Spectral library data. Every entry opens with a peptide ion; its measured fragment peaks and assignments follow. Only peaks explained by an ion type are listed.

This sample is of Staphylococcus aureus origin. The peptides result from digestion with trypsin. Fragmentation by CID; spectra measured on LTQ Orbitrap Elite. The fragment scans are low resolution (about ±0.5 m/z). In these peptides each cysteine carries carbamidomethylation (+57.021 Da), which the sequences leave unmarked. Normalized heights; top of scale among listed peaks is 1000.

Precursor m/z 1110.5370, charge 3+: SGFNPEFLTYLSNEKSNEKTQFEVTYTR
    866.25   124 <y14++>
    892.32   93 <b8+>
    900.31   76 <y22+++>
    915.58   62 <y7+>
    987.92   88 <y16++>
    1031.33   334 <y17++>
    1043.66   103 <y8+>
    1062.84   294 <y26+++>
    1081.82   151 <y27+++>
    1087.93   461 <y18++>
    1144.54   137 <y9+>
    1169.33   417 <y19++>
    1219.98   462 <y20++>
    1276.44   366 <y21++>
    1350.13   502 <y22++>
    1414.65   236 <y23++>
    1463.15   1000 <y24++>
    1519.76   90 <y25++>
Posterior probability: 99%